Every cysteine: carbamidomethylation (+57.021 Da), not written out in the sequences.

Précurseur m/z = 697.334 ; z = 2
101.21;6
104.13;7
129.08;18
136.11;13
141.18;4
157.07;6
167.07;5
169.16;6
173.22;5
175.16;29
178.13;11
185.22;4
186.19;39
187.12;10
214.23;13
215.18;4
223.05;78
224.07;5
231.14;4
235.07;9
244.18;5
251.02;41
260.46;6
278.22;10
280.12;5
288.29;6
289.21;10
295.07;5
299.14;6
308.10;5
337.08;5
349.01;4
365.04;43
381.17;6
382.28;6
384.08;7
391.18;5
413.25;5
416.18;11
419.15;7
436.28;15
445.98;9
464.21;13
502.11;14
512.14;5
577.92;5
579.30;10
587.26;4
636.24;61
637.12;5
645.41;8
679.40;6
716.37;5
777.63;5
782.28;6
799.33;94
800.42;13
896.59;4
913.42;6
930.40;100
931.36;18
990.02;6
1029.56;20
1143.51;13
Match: SYNVMYGYQLR (confidence 0.99)
Calculated monoisotopic mass: 1392.6496 Da
Bond coverage: 9 of 10
Observed mass: 1392.653 Da
Residues whose order the peaks leave open: S1-Y2
Annotation: y1 175.16, y2 288.29, y3 416.18, y4 579.30, y5 636.24, y6 799.33, y7 930.40, y8 1029.56, y9 1143.51, b2 251.02, b3 365.04, b4 464.21, y1-H2O 157.07, y6-NH3 782.28, y7-NH3 913.42, a2 223.05, a3 337.08, a4 436.28, M immonium 104.13, Y immonium 136.11, y5 iso1 637.12, y6 iso1 800.42, y7 iso1 931.36

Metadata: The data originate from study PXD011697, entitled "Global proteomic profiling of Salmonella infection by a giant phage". Source organism: Salmonella phage SPN3US. The enzyme used for digestion was trypsin. Spectra were acquired on Orbitrap Fusion Lumos. Fragment masses are of low resolution, good to about 0.5 m/z.